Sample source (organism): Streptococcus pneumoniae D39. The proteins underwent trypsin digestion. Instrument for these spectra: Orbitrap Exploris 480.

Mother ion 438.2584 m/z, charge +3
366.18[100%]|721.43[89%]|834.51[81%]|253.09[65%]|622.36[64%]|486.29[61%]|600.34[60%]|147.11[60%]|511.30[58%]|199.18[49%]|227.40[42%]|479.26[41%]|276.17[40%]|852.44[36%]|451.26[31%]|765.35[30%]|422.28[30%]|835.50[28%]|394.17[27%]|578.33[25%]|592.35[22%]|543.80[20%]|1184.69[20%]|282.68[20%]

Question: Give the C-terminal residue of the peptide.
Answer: It is lysine (K).

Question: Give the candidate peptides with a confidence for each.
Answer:
* IIDHLVAEFKK (99%)

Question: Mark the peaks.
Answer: {"147.11": "y1", "422.28": "y3", "622.36": "y5", "721.43": "y6", "834.51": "y7", "486.29": "y8 2+", "543.80": "y9 2+", "600.34": "y10 2+", "479.26": "b4", "592.35": "b5", "199.18": "a2", "451.26": "a4", "253.09": "internal-DH", "276.17": "internal-FK", "366.18": "internal-IDH"}